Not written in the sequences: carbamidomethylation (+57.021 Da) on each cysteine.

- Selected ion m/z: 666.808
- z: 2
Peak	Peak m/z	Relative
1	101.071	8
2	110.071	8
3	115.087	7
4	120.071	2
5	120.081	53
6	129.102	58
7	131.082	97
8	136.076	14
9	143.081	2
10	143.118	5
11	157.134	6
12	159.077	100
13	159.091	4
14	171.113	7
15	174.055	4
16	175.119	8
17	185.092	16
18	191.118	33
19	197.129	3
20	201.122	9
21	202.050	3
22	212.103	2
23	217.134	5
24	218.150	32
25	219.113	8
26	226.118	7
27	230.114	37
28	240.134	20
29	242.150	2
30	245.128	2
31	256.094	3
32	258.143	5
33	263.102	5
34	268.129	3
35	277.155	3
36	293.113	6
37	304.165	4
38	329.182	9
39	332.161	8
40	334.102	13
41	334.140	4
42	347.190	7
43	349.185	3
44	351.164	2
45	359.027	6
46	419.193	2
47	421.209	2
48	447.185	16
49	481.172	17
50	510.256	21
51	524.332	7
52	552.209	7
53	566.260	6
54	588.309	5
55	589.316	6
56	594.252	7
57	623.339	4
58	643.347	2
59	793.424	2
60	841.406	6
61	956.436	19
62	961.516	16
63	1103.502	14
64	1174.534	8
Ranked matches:
1. SAAFDW[Dioxidation]IYEKA (prob. 90%)
PTMs: dioxidation on W6 | Intensity explained: 75% | Bonds covered: 8 of 10 | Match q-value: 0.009 | Precursor neutral mass: 1331.601 Da
Interpreted peaks: 159.077 -> b2; 131.082 -> a2; 120.081 -> imm F; 230.114 -> b3; 191.118 -> internal AF-CO; 218.150 -> y2; 510.256 -> y4; 240.134 -> internal EK-H2O; 956.436 -> y7; 481.172 -> internal FDW[Dioxidation]; 447.185 -> internal DW[Dioxidation]I; 1103.502 -> y8; 136.076 -> imm Y; 334.102 -> internal DW[Dioxidation]; 329.182 -> y3-H2O; 201.122 -> y2-NH3; 1174.534 -> y9; 219.113 -> internal AF; 332.161 -> internal W[Dioxidation]I; 347.190 -> y3; 552.209 -> internal AFDW[Dioxidation]; 115.087 -> internal AA-CO; 594.252 -> internal FDW[Dioxidation]I; 293.113 -> internal YE; 841.406 -> y6; 263.102 -> internal FD; 258.143 -> internal EK; 623.339 -> y5; 304.165 -> internal W[Dioxidation]I-CO; 334.140 -> internal AFD; 159.091 -> imm W; 277.155 -> internal IY; 421.209 -> y6++; 212.103 -> b3-H2O; 143.081 -> internal AA

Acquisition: The sample comes from Verticillium dahliae JR2. Sample conditions: strain: JR2; material: mycelium; medium: potato dextrose medium; time: 5 days growth; extract: GFP-Trap pull-down eluate. Digestion protease: trypsin. Spectra from Q Exactive HF. Processing: isotope clusters collapsed and converted to charge 1; other peaks left as measured.